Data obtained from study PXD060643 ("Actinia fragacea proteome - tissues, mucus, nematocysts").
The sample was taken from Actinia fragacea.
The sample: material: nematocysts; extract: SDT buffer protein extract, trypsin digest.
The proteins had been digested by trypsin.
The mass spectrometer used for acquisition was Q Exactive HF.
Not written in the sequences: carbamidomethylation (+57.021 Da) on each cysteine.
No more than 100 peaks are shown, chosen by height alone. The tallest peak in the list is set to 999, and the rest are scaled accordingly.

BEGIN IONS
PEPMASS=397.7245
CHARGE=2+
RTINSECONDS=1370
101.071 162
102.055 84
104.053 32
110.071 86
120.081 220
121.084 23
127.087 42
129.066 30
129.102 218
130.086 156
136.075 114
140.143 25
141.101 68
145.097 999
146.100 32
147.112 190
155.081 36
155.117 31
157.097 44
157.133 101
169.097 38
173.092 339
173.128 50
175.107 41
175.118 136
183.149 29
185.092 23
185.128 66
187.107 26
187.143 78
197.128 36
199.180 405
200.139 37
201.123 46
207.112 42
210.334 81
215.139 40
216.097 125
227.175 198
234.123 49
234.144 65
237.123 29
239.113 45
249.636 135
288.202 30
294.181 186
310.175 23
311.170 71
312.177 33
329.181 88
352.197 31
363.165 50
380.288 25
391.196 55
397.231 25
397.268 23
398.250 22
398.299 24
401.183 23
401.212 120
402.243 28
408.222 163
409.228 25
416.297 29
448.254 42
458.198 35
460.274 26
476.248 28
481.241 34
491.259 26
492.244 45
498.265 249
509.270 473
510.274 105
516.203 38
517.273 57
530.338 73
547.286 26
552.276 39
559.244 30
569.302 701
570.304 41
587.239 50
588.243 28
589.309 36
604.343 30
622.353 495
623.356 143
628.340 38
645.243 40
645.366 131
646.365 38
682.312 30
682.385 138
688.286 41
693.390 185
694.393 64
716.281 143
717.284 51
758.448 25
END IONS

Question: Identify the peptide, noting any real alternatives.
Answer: TAITNFK [0.99]

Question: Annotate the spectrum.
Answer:
ion	m/z
a2	145.097
y5	622.353
y4	509.270
b2	173.092
immonium F	120.081
y1-18	129.102
y1	147.112
y2	294.181
y6	693.390
y3	408.222
y1-17	130.086
y5+i	623.356
y4+i	510.274
int. ITN	329.181
int. ITN-18	311.170
y6+i	694.393
y3-17	391.196
int. TNF	363.165
y4-17	492.244
b2-18	155.081
int. ITN-18+i	312.177
a2+i	146.100
y5-18	604.343
int. ITNF	476.248
y4-18	491.259
y3+i	409.228
immonium F+i	121.084

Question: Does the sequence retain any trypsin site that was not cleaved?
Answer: The peptide contains none.